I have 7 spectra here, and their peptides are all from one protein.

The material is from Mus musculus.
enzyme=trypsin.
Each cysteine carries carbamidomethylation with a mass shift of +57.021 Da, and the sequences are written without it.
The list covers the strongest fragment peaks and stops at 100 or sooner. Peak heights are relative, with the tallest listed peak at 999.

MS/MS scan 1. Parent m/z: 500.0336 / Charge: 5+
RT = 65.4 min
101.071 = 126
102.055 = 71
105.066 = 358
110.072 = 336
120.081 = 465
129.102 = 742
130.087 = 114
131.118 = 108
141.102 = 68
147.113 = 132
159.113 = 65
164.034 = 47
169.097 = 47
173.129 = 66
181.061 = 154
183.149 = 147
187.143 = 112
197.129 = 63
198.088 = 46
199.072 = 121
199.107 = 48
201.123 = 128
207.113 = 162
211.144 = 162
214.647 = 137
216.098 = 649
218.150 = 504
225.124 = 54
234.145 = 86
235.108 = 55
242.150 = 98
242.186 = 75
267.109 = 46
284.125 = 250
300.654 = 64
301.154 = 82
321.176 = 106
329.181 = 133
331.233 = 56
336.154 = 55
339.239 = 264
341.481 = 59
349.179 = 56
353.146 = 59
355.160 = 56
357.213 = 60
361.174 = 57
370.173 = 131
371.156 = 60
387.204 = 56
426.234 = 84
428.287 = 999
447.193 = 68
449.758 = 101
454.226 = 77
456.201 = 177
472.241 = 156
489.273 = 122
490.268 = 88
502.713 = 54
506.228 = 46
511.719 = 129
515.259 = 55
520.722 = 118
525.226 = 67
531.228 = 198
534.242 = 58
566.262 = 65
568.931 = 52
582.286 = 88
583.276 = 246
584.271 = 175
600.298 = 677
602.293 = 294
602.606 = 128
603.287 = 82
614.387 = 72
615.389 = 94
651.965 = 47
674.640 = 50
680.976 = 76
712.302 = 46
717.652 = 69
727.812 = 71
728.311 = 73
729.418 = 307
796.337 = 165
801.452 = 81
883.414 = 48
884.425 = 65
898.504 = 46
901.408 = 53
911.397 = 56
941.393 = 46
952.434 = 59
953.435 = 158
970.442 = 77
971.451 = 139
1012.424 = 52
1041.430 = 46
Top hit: SQLQSFTIHEDAVEGDHSGHSSK - very high, 99%
Assigned peaks:
imm(Q) 101.071
imm(E) 102.055
imm(H) 110.072
imm(F) 120.081
y1-H2O+ 129.102
y1-NH3+ 130.087
y1+ 147.113
b2-H2O+ 198.088
b2-NH3+ 199.072
b2+ 216.098
y2+ 234.145
y3+ 321.176
b3+ 329.181
int(SFT) 336.154
y7-H2O++ 361.174
y7++ 370.173
y9-H2O++ 447.193
y9++ 456.201
y10-H2O++ 511.719
y5+ 515.259
y10++ 520.722
y15+++ 531.228
y16+++ 568.931
y6-H2O+ 584.271
y6+ 602.293
y17+++ 602.606
y14++ 727.812
y14++ M+1 728.311
y15++ 796.337
y9+ 911.397

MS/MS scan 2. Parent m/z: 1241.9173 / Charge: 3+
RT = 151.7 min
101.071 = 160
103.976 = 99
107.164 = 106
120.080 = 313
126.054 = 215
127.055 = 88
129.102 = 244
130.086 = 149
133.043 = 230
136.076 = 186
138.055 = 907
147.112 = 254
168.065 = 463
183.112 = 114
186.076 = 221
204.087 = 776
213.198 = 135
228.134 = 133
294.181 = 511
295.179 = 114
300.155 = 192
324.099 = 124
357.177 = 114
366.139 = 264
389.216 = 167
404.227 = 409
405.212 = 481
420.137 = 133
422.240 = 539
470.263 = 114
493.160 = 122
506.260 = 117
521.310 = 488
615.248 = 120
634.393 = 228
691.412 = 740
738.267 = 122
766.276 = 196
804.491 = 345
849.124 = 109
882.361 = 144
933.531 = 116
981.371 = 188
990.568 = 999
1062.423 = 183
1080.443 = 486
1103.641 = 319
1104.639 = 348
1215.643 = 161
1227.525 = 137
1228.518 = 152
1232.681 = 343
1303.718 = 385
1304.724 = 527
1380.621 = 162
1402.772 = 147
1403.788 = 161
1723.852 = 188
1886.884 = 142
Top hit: SEEM(ox)CLSQVFLQVEAAYCCVAELGELGLVQFK - very high, 99%
Assigned peaks:
imm(Q) 101.071
imm(F) 120.080
y1-H2O+ 129.102
y1-NH3+ 130.086
imm(C(cam)) 133.043
imm(Y) 136.076
y1+ 147.112
int(QV) 228.134
y2+ 294.181
int(VEA) 300.155
int(YC) 324.099
int(QVE) 357.177
int(FLQ) 389.216
y3-H2O+ 404.227
y3-NH3+ 405.212
int(CCV) 420.137
y3+ 422.240
int(LQVE) 470.263
b4+ 493.160
y4+ 521.310
y5+ 634.393
y6+ 691.412
b6+ 766.276
y7+ 804.491
y8+ 933.531
b8+ 981.371
y9+ 990.568
b9-H2O+ 1062.423
b9+ 1080.443
y10+ 1103.641
y10+ M+1 1104.639
y11-NH3+ 1215.643
b10+ 1227.525
b10+ M+1 1228.518
y11+ 1232.681
y12+ 1303.718
y12+ M+1 1304.724
y13+ 1402.772

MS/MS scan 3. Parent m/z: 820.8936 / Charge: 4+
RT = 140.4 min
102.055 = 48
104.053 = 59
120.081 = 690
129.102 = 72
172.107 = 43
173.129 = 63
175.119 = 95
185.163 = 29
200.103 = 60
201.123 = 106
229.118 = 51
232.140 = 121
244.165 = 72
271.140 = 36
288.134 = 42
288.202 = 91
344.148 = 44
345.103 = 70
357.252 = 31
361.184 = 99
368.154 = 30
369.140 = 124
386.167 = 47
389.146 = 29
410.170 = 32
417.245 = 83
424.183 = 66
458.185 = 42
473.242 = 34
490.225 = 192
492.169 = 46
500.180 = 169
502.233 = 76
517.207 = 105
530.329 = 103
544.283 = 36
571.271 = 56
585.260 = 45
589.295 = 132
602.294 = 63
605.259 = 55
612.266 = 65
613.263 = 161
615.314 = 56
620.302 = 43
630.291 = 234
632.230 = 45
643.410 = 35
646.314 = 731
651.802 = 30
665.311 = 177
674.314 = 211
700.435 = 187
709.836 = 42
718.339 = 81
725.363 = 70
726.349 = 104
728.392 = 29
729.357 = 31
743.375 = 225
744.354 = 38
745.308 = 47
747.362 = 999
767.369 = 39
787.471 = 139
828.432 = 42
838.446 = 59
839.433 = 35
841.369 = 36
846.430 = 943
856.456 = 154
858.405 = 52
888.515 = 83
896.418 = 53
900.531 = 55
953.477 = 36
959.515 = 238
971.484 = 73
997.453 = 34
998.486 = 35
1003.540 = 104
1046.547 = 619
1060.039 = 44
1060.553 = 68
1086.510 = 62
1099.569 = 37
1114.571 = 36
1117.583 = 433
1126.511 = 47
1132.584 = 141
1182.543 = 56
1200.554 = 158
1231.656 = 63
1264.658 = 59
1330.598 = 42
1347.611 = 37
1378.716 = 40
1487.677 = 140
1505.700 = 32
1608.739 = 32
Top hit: KTQDFFETETNLGEDFFVEDTSGLLELR - very high, 99%
Assigned peaks:
imm(E) 102.055
imm(F) 120.081
y1+ 175.119
y2+ 288.202
int(DFF) 410.170
y3+ 417.245
int(FFE) 424.183
b4+ 473.242
b8-H2O++ 490.225
y4+ 530.329
b5-H2O+ 602.294
b5+ 620.302
y5+ 643.410
y6+ 700.435
b6+ 767.369
y7+ 787.471
y8+ 888.515
b7+ 896.418
b8+ 997.453
y9+ 1003.540
y10-H2O+ 1114.571
b9+ 1126.511
y10+ 1132.584
y11+ 1231.656
y12+ 1378.716

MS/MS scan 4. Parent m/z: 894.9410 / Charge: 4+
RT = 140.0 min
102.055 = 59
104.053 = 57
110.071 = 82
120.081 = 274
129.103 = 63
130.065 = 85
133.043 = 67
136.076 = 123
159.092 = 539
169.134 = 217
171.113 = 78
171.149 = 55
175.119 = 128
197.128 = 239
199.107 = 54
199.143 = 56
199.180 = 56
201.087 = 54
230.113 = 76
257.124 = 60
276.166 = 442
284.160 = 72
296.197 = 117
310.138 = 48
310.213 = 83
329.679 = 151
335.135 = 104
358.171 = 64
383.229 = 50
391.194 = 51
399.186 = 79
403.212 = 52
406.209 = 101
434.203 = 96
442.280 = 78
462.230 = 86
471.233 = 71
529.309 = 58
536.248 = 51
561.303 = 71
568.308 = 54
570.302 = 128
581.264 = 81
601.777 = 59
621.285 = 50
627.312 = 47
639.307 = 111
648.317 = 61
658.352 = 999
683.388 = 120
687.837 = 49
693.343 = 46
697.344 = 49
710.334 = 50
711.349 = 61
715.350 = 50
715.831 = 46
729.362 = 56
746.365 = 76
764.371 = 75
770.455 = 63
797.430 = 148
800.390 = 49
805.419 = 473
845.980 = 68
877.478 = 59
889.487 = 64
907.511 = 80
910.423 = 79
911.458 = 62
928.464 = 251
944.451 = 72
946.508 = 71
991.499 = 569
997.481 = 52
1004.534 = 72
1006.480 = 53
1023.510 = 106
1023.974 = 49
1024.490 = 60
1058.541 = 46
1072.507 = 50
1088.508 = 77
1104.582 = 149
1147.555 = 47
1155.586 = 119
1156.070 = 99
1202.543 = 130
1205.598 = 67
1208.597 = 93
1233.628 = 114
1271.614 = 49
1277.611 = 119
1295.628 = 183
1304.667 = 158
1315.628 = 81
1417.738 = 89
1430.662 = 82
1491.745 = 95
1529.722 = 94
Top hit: AVYHVLNMCNIDVTQQCIIAEIWFPVADTR - very high, 99%
Assigned peaks:
imm(E) 102.055
imm(M) 104.053
imm(H) 110.071
imm(F) 120.081
imm(C(cam)) 133.043
imm(Y) 136.076
imm(W) 159.092
int(PV-CO) 169.134
b2+ 171.113
y1+ 175.119
int(PV) 197.128
int(AE) 201.087
int(TQ) 230.113
int(QQ) 257.124
y2+ 276.166
y6++ 329.679
int(TQQ) 358.171
y3+ 391.194
y7++ 403.212
y4+ 462.230
b4+ 471.233
y5+ 561.303
b5+ 570.302
b10++ 601.777
y6+ 658.352
b6+ 683.388
b12++ 715.831
b7+ 797.430
y7+ 805.419
b8+ 928.464
y8+ 991.499
b9+ 1088.508
y9+ 1104.582
b10+ 1202.543
y10+ 1233.628
y11+ 1304.667
b11+ 1315.628
y12+ 1417.738
b12+ 1430.662
b13+ 1529.722

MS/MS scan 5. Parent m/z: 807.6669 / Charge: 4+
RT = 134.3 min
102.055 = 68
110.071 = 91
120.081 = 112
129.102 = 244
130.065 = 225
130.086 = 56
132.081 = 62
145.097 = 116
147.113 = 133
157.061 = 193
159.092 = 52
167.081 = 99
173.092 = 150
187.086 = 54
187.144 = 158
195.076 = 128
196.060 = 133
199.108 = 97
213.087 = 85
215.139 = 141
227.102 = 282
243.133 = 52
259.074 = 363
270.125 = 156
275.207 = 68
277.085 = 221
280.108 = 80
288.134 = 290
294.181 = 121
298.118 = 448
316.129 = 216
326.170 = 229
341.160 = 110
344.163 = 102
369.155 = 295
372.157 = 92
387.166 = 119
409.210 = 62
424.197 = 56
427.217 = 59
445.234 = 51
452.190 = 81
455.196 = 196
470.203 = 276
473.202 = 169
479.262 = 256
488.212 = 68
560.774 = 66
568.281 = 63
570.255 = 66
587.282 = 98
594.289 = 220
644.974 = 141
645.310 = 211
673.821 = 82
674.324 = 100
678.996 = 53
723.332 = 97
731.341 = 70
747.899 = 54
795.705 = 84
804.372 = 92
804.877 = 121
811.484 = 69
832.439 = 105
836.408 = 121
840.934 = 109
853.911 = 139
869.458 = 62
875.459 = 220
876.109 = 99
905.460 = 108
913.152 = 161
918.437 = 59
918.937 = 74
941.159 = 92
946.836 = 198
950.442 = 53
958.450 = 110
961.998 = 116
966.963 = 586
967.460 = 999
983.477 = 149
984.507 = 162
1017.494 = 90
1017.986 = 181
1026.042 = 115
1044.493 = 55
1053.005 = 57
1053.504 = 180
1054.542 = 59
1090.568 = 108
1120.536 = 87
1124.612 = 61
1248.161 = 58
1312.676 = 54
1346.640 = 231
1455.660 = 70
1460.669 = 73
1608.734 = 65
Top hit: EM(ox)ITLETTLEKLEGELQEANQSHQALKK - very high, 99%
Assigned peaks:
a1+ 102.055
imm(H) 110.071
y1-H2O+ 129.102
y1-NH3+ 130.086
y1+ 147.113
b2-CH4SO+ 213.087
b2-H2O+ 259.074
y2+ 275.207
b2+ 277.085
b3-CH4SO+ 326.170
b3-H2O+ 372.157
b4-CH4SO+ 427.217
b4-H2O+ 473.202
y13++ 747.899
y7+ 811.484
y22+++ 832.439
y15++ 840.934
y23+++ 875.459
y16++ 905.460
y24+++ 913.152
y25+++ 946.836
y17++ 961.998
y18++ 1026.042
y19++ 1090.568
y10+ 1124.612
y22++ 1248.161
y23++ 1312.676

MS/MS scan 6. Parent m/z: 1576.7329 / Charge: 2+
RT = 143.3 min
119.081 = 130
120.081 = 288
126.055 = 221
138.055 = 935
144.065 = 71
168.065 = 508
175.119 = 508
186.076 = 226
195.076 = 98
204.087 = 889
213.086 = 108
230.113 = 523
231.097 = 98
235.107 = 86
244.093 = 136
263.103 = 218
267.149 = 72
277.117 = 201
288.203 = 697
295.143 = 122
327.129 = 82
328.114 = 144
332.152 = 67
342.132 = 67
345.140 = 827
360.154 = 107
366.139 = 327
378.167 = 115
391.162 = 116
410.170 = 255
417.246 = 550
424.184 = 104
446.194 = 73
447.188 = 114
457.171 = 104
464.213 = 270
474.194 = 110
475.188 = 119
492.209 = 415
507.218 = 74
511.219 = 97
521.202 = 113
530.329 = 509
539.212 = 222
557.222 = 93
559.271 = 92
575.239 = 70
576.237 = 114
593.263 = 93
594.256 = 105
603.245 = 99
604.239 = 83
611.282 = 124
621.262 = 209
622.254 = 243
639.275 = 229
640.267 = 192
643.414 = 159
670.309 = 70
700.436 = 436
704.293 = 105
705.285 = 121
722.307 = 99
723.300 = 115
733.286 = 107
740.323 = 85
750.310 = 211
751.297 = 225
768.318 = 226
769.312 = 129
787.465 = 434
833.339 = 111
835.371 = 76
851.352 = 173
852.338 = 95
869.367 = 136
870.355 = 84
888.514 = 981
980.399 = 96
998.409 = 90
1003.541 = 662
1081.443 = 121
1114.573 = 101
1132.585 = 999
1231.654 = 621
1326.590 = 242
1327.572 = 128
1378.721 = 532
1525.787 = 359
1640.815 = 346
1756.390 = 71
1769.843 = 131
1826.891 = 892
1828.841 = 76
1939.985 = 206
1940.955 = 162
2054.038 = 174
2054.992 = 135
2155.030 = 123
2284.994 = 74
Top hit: TQDFFETETNLGEDFFVEDTSGLLELR - very high, 99%
Assigned peaks:
imm(F) 120.081
y1+ 175.119
b2-NH3+ 213.086
b2+ 230.113
int(ET) 231.097
int(DF-CO) 235.107
int(QD) 244.093
int(DF) 263.103
int(FF-CO) 267.149
int(FE) 277.117
y2+ 288.203
int(FF) 295.143
b3-H2O+ 327.129
b3-NH3+ 328.114
b3+ 345.140
int(FET-H2O) 360.154
int(FET) 378.167
int(QDF) 391.162
int(DFF) 410.170
y3+ 417.246
int(FFE) 424.184
a4+ 464.213
b4-H2O+ 474.194
b4+ 492.209
y4+ 530.329
int(DFFE) 539.212
a5+ 611.282
b5-H2O+ 621.262
b5-NH3+ 622.254
b5+ 639.275
y5+ 643.414
y6+ 700.436
a6+ 740.323
b6-H2O+ 750.310
b6-NH3+ 751.297
b6+ 768.318
y7+ 787.465
b7-H2O+ 851.352
b7-NH3+ 852.338
b7+ 869.367
y8+ 888.514
b8-H2O+ 980.399
b8+ 998.409
y9+ 1003.541
b9-H2O+ 1081.443
y10-H2O+ 1114.573
y10+ 1132.585
y11+ 1231.654
b11+ 1326.590
y12+ 1378.721
y13+ 1525.787
y14+ 1640.815
y15+ 1769.843
y16+ 1826.891

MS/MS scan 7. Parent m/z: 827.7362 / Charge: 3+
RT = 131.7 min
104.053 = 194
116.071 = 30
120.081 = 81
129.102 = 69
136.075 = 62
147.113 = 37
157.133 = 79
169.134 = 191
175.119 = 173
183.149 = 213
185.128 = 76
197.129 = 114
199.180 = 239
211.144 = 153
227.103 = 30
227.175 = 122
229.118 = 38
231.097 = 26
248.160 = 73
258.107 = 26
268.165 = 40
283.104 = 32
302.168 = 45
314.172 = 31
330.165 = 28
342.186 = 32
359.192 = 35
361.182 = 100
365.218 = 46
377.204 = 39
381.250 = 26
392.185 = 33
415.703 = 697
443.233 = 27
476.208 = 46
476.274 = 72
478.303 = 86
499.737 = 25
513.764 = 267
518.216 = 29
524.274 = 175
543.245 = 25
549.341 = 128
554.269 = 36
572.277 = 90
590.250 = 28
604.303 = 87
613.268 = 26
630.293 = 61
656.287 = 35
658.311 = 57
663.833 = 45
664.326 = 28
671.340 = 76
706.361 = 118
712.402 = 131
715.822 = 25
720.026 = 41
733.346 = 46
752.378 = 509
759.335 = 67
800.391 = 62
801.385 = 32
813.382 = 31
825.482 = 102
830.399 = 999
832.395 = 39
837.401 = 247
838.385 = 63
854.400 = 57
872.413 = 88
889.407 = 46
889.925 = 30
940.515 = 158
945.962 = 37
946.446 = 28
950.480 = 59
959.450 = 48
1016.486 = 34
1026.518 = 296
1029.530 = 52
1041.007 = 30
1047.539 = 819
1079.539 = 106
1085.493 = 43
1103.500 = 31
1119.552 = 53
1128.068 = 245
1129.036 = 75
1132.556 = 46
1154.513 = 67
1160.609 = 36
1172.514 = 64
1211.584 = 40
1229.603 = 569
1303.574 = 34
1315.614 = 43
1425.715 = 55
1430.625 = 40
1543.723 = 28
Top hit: ALEQGMELSGSSMIPIMTEVETK - very high, 99%
Assigned peaks:
imm(M) 104.053
y2-NH3++ 116.071
y1-H2O+ 129.102
y1+ 147.113
a2+ 157.133
b2+ 185.128
y2+ 248.160
b3+ 314.172
int(ELS) 330.165
int(MIP) 342.186
y3-H2O+ 359.192
y3+ 377.204
int(PIMT) 443.233
y4+ 476.274
y9++ 524.274
int(PIMTE) 572.277
b6-NH3+ 613.268
b6+ 630.293
int(PIMTEV) 671.340
y6+ 706.361
b7+ 759.335
y7+ 837.401
b8-H2O+ 854.400
b8+ 872.413
y8+ 950.480
b9+ 959.450
y9-H2O+ 1029.530
y9+ 1047.539
b11-H2O+ 1085.493
b11+ 1103.500
y10+ 1160.609
b12-H2O+ 1172.514
b13-H2O+ 1303.574
Likely interfering peptide: ILPPGLLAYLDSSDPVPEKDADR (3+), giving y1+ 175.119, b2+ 227.175, y3+ 361.182, y4+ 476.208, b5+ 478.303, y5+ 604.303, y6+ 733.346, y7+ 830.399, y9+ 1026.518, y12+ 1315.614, y14+ 1543.723

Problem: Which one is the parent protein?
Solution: V-type proton ATPase 116 kDa subunit a 4 (Atp6v0a4, Q920R6).

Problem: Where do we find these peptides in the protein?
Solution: SEEMCLSQVFLQVEAAYCCVAELGELGLVQFK (7-38), EMITLETTLEKLEGELQEANQSHQALKK (92-119), KTQDFFETETNLGEDFFVEDTSGLLELR (133-160), TQDFFETETNLGEDFFVEDTSGLLELR (134-160), AVYHVLNMCNIDVTQQCIIAEIWFPVADTR (304-333), ALEQGMELSGSSMIPIMTEVETK (338-360), SQLQSFTIHEDAVEGDHSGHSSK (669-691).

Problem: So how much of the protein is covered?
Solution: 20%, that is 164 of 833 residues.